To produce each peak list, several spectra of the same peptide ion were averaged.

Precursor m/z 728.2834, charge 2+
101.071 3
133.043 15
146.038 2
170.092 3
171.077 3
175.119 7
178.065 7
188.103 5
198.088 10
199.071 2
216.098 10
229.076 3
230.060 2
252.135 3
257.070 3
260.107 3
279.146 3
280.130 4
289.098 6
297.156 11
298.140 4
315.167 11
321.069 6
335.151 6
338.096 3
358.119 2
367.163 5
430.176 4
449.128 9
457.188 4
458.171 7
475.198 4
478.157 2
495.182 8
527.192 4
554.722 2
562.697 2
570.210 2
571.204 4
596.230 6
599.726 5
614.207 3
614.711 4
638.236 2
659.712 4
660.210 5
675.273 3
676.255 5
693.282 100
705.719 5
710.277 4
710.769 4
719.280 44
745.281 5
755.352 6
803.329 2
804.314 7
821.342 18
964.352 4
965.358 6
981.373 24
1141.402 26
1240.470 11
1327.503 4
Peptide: QSVC[+57.0215]C[+57.0215]QPTC[+57.0215]C[+57.0215]R - confident
Formula: C53H90N20O20S4 | Calculated monoisotopic mass: 1454.5523 Da | Intensity explained: 79%
Peaks accounted for:
101.071,a1
133.043,imm(C(cam))
175.119,y1
188.103,a2
198.088,b2-H2O
199.071,b2-NH3
216.098,b2
260.107,int(VC[+57.0215])
289.098,int(C[+57.0215]Q)
297.156,b3-H2O
298.140,b3-NH3
315.167,b3
321.069,int(C[+57.0215]C[+57.0215])
335.151,y2
449.128,int(C[+57.0215]C[+57.0215]Q)
457.188,b4-H2O
458.171,b4-NH3
475.198,b4
478.157,y3-NH3
495.182,y3
562.697,y8-NH3^2
571.204,y8^2
596.230,y4
675.273,y5-H2O
676.255,y5-NH3
693.282,y5
719.280,p-H2O^2
745.281,b6-H2O
803.329,y6-H2O
804.314,y6-NH3
821.342,y6
964.352,y7-NH3
981.373,y7
1141.402,y8
1240.470,y9
1327.503,y10

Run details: organism=Homo sapiens. Fragmented using HCD.